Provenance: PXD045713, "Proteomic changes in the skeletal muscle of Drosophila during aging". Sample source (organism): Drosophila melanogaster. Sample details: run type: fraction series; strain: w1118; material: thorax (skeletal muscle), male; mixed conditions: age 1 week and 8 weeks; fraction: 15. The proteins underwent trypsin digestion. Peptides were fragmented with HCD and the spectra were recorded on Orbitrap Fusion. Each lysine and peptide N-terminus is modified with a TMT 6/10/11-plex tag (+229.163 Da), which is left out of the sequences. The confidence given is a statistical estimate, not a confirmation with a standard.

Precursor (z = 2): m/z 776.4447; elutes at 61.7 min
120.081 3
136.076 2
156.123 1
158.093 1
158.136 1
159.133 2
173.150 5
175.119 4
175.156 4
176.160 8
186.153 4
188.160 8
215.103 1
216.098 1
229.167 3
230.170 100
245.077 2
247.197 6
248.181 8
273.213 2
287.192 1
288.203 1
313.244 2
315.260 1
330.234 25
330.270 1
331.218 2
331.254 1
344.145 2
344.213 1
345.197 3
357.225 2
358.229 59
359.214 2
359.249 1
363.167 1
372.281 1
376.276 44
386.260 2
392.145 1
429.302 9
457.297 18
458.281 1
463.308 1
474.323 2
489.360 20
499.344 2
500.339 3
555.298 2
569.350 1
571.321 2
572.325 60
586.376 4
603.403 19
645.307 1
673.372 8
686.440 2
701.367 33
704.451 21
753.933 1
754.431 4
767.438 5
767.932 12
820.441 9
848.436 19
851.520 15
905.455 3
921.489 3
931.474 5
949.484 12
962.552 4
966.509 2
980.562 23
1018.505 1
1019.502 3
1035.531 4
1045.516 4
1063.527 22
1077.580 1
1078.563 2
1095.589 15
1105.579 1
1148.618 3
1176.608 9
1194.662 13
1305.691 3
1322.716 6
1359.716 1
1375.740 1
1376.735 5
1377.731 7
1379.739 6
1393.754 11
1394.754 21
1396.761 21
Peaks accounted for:
cleaved tag: 230.170
b3: 572.325
b1: 358.229
y1: 376.276
b4: 701.367
a1: 330.234
y6: 980.562
b7: 1063.527
y4: 704.451
y2: 489.360
b5: 848.436
y3: 603.403
b2: 457.297
y7: 1095.589
y5: 851.520
y8: 1194.662
b6: 949.484
precursor-NH3^2: 767.932
a5: 820.441
b8: 1176.608
a2: 429.302
a4: 673.372
precursor-H2O^2: 767.438
b6-H2O: 931.474
a7: 1035.531
y6-H2O: 962.552
b7-H2O: 1045.516
y3-NH3: 586.376
a6: 921.489
a8: 1148.618
imm F: 120.081
y7-NH3: 1078.563
b3-NH3: 555.298
internal-VDE: 344.145
internal-DE: 245.077
y4-H2O: 686.440
internal-DEF: 392.145
internal-TN: 216.098
internal-FTN: 363.167
y1-NH3: 359.249
internal-VD: 215.103
y4-NH3^2: 344.213
y7-H2O: 1077.580
Interpretation: QVDEFTNLK, confident, 99%
Modified residues: only the fixed ones
Monoisotopic mass: 1550.8710 Da
Precursor mass error: +2.5 ppm
Intensity explained: 77%
Bond coverage: 8 of 8
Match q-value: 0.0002
Protein: Nucleoprotein TPR (Mgtor, A1Z8P9)
Protein's organism: Drosophila melanogaster
Order not fixed by the main ion series: none